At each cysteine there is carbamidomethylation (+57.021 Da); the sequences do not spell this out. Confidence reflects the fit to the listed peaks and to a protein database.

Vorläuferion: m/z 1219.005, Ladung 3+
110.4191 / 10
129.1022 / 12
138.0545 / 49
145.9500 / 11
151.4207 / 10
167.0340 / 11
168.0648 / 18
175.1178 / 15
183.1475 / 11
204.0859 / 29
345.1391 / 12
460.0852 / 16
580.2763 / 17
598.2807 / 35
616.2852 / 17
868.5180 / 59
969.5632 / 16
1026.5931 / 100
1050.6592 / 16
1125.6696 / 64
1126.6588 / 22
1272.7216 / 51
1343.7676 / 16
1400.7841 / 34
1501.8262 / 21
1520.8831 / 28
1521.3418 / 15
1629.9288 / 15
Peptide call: LTGADGTPPGFLLKALIGMTAGATGAFVGTPAEVALIR [90%]
Chemical formula: C166H272N42O48S | Theoretical neutral mass: 3653.9855 Da | Intensity explained: 60% | Protein: Mitochondrial 2-oxoglutarate/malate carrier protein (Slc25a11, Q9CR62) | Species: Mus musculus | Neutral mass: 3653.993 Da | Stretches of unproven order: L1-T7, P8-A23, P31-I37
Assignments: y10+ 1026.5931 | y11+ 1125.6696 | y8+ 868.5180 | y12+ 1272.7216 | b7-H2O+ 598.2807 | y14+ 1400.7841 | y15+ 1501.8262 | b7+ 616.2852 | y9+ 969.5632 | y13+ 1343.7676 | y1+ 175.1178 | int(TGAD) 345.1391

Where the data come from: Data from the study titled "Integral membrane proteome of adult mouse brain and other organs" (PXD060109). The sample was prepared from Mus musculus. Conditions of this sample: genotype: wild type; material: spleen; extract: integral membrane fraction (carbonate-extracted); time: adult. Protease for the digest: trypsin.